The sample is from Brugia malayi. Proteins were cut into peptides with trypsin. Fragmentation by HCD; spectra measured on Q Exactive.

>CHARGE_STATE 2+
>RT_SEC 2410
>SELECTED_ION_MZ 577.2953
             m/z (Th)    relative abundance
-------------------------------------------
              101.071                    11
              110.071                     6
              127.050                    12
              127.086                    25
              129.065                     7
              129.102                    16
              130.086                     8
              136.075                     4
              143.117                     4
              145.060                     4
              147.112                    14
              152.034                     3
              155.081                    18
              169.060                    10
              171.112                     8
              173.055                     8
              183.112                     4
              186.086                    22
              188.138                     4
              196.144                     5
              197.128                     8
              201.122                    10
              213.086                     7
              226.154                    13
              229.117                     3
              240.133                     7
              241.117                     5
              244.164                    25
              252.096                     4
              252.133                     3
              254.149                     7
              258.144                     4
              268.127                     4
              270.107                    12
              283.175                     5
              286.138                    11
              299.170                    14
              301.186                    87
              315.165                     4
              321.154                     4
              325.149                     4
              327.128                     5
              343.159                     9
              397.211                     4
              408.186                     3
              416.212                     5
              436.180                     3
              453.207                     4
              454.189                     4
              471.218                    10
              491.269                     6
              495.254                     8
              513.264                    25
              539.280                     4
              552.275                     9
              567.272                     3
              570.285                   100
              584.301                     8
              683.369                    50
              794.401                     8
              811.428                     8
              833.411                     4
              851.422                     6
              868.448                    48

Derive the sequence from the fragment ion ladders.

The neutral mass calculated from the precursor m/z 577.2953 and charge 2+ is 1152.576 Da.

y ladder as read from the C-terminus, with water plus a proton (19.018) as the base:
y1 147.112: +128.094 = K
y2 244.164: +97.052 = P
y3 301.186: +57.022 = G
y4 416.212: +115.026 = D
y5 513.264: +97.052 = P
y6 570.285: +57.021 = G
y7 683.369: +113.084 = L/I
y8 811.428: +128.059 = Q
y9 868.448: +57.020 = G
From the end of the y ladder to the whole peptide (MH+): 285.14 = a gap consistent with E + R, or V + W

For the b series, read from the N-terminus and start from a proton (1.007):
b2 173.055: +172.048 = a gap consistent with D + G
b3 286.138: +113.083 = L/I
b4 343.159: +57.021 = G
b5 471.218: +128.059 = Q
b6 584.301: +113.083 = L/I

Reading, N- to C-terminus: <172.048>LGQLGPDGPK (unresolved stretches are given as masses). L = Leu or Ile.

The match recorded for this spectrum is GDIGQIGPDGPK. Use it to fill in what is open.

GD accounts for the 172.048 gap (calc. 172.048).
Total: 1152.578 Da calculated, 1152.576 Da from the precursor.

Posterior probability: 99%
Fragment annotation: {"y1": 147.112, "y2": 244.164, "y3": 301.186, "y4": 416.212, "y5": 513.264, "y6": 570.285, "y7": 683.369, "y8": 811.428, "y9": 868.448, "y10++": 491.269, "b2": 173.055, "b3": 286.138, "b4": 343.159, "b5": 471.218, "b6": 584.301, "y1-H2O": 129.102, "y1-NH3": 130.086, "y2-H2O": 226.154, "y3-H2O": 283.175, "y5-H2O": 495.254, "y6-H2O": 552.275, "y8-NH3": 794.401, "y8-H2O++": 397.211, "y9-NH3": 851.422, "b3-H2O": 268.127, "b4-H2O": 325.149, "b5-H2O": 453.207, "b5-NH3": 454.189, "b6-NH3": 567.272, "a2": 145.060, "a3": 258.144, "a4": 315.165, "int(GP-CO)": 127.086, "int(IG-CO)": 143.117, "int(GP)": 155.081, "int(IG)": 171.112, "int(GQ)": 186.086, "int(DI-CO)": 201.122, "int(PD)": 213.086, "int(DI)": 229.117, "int(GPD)": 270.107, "int(IGQ)": 299.170, "int(GPDG)": 327.128, "imm Q": 101.071}